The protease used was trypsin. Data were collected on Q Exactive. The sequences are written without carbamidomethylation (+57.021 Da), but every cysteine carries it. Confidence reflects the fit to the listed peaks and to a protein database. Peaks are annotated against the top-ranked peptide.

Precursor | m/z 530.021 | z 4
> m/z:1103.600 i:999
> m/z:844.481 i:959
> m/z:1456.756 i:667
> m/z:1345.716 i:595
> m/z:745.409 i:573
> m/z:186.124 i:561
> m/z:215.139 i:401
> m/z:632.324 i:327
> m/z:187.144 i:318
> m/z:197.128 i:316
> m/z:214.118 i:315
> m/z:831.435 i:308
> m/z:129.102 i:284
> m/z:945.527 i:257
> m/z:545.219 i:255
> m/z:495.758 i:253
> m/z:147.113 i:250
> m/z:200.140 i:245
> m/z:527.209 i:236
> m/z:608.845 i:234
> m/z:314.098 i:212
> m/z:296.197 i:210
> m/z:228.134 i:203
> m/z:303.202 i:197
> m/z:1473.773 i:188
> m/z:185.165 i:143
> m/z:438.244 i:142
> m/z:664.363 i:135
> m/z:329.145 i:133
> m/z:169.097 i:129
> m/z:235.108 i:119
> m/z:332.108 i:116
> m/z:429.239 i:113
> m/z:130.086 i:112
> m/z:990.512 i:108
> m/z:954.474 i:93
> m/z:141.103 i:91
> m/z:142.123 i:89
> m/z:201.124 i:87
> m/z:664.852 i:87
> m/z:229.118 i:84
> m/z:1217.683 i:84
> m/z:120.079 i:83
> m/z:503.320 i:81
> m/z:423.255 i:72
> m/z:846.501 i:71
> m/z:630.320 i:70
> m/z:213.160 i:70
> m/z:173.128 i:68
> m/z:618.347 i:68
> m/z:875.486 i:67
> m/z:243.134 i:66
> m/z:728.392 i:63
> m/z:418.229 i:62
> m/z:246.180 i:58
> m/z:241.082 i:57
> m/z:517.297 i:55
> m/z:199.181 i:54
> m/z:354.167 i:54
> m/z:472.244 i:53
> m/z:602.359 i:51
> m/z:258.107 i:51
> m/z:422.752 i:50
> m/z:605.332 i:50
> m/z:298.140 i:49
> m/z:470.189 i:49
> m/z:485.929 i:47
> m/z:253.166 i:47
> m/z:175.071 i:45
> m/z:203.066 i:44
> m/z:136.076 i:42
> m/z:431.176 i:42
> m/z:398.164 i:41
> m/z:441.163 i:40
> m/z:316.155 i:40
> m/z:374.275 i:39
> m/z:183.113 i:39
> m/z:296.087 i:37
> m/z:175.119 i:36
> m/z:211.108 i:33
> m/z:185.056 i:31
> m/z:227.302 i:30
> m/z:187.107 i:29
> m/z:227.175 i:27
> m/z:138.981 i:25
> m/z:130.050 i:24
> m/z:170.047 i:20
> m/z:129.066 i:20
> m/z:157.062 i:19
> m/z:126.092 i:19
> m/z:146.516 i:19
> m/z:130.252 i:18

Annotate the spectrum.
y1 +K (147.113), y2 +V (246.180), y3 +K (374.275), y4 +E (503.320), y5 +D (618.347), y7 +EK (875.486), y7²⁺ (438.244), y8 +D (990.512), y8²⁺ (495.758), y9 +I (1103.600), y10²⁺ +I (608.845), y11 +E (1345.716), y12 +Q (1473.773), b2 +NV (214.118), b3 +D (329.145), b5 +SE (545.219), y1-H2O (129.102), y1-NH3 (130.086), y7-H2O²⁺ (429.239), y11-H2O²⁺ (664.363), y11-NH3²⁺ (664.852), y12-NH3 (1456.756), y12-H2O²⁺ (728.392), b4-H2O (398.164), b5-H2O (527.209), a2 (186.124), int DS-CO (175.071), int DS-H2O (185.056), int II-CO (199.181), int VQ-CO (200.140), int EV-CO (201.124), int DS (203.066), int EV-H2O (211.108), int EI-CO (215.139), int II (227.175), int VQ (228.134), int EV (229.118), int EI (243.134), int QE (258.107), int DSE-H2O (314.098), int DSE (332.108), int VDSE (431.176)

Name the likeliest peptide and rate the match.
NVDSEVQEIIDEKDEKVK
Estimated confidence: confident, 99%
Alternatives: n/a

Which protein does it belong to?
Early transcribed membrane protein 10.2 (PF3D7_1033200, Q8IJ76), residues 83 to 100.